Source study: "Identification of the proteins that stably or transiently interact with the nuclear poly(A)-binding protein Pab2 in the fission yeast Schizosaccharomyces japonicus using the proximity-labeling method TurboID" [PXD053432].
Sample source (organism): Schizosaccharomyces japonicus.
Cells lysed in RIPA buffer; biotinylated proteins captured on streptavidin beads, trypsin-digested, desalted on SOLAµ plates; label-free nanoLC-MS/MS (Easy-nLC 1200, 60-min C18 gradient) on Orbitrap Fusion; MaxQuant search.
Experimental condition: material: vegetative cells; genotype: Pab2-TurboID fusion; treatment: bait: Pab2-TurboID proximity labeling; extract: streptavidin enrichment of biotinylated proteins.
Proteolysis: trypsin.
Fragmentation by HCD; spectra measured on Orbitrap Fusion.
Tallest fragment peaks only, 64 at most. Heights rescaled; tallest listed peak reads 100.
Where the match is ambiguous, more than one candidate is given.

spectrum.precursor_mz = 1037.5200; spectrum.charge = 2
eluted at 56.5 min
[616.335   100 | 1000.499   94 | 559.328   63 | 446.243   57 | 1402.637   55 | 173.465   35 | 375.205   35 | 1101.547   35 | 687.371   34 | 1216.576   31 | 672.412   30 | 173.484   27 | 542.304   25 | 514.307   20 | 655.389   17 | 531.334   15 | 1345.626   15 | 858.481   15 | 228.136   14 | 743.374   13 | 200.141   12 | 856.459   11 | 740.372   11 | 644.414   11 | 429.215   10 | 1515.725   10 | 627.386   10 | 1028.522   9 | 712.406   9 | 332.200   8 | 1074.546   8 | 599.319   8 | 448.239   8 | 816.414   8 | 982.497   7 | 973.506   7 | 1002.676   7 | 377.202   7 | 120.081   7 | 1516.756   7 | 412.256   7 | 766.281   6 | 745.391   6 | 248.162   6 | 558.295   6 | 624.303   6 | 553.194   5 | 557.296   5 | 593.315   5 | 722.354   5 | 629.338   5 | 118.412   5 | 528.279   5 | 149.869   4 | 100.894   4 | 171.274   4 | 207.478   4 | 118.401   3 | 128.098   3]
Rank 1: NLFALLGEDTPSEAPAAETK
Match confidence: 99%
Also possible: none close
Molecular formula: C91H144N22O33
Precursor mass error: -0.6 ppm
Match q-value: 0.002
Observed mass: 2073.025 Da
Order not shown by the fragments: N1-L2, P11-S12, P15-A16, T19-K20
What each peak is:
[616.335   100 "y6" | 1000.499   94 "y10" | 559.328   63 "b5" | 446.243   57 "b4" | 1402.637   55 "y14" | 173.465   35 "none" | 375.205   35 "b3" | 1101.547   35 "y11" | 687.371   34 "y7" | 1216.576   31 "y12" | 672.412   30 "b6" | 173.484   27 "none" | 542.304   25 "b5-NH3" | 514.307   20 "none" | 655.389   17 "b6-NH3" | 531.334   15 "a5" | 1345.626   15 "y13" | 858.481   15 "b8" | 228.136   14 "b2" | 743.374   13 "none" | 200.141   12 "a2" | 856.459   11 "none" | 740.372   11 "none" | 644.414   11 "a6" | 429.215   10 "b4-NH3" | 1515.725   10 "y15" | 627.386   10 "none" | 1028.522   9 "p-H2O++" | 712.406   9 "b7-NH3" | 332.200   8 "internal-LFA" | 1074.546   8 "b10" | 599.319   8 "none" | 448.239   8 "y4" | 816.414   8 "y8" | 982.497   7 "y10-H2O" | 973.506   7 "b9" | 1002.676   7 "none" | 377.202   7 "y3" | 120.081   7 "immonium F" | 1516.756   7 "none" | 412.256   7 "none" | 766.281   6 "none" | 745.391   6 "none" | 248.162   6 "y2" | 558.295   6 "none" | 624.303   6 "none" | 553.194   5 "none" | 557.296   5 "none" | 593.315   5 "none" | 722.354   5 "none" | 629.338   5 "none" | 118.412   5 "none" | 528.279   5 "none" | 149.869   4 "none" | 100.894   4 "none" | 171.274   4 "none" | 207.478   4 "none" | 118.401   3 "none" | 128.098   3 "none"]